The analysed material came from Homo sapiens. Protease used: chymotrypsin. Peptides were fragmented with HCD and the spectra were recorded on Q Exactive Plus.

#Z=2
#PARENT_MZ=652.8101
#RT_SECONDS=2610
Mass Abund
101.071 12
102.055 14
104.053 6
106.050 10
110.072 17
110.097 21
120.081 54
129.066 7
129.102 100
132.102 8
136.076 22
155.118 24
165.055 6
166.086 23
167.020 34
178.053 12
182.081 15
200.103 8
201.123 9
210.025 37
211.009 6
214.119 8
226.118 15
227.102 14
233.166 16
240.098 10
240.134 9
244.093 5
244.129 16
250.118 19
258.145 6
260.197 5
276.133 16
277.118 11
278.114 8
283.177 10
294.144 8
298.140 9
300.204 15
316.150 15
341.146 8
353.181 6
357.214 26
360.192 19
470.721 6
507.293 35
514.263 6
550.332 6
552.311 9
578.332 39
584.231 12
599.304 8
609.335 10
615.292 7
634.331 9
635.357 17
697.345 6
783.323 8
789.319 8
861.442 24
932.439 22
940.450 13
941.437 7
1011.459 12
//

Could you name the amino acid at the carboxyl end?
Phenylalanine, i.e. F.

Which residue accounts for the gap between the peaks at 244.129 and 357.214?
The separation is 113.085, consistent with leucine or isoleucine (L/I) at residue mass 113.084.

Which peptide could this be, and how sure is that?
KDIPNENEAQF
Certainty: 0.99

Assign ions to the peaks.
101.07	Q immonium
102.06	E immonium
120.08	F immonium
166.09	y1
226.12	b2-H2O
227.10	b2-NH3
244.13	b2
276.13	y2-H2O
277.12	y2-NH3
294.14	y2
341.15	int(PNE)
357.21	b3
470.72	b8^2
584.23	int(PNENE)
697.35	b6
940.45	b8
1011.46	b9

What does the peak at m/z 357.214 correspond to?
m/z 357.214 = b3; the first 3 residues (KDI), charge 1+.

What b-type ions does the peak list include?
b2, b3, b6, b8 and b9.

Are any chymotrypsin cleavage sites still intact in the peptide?
No, none.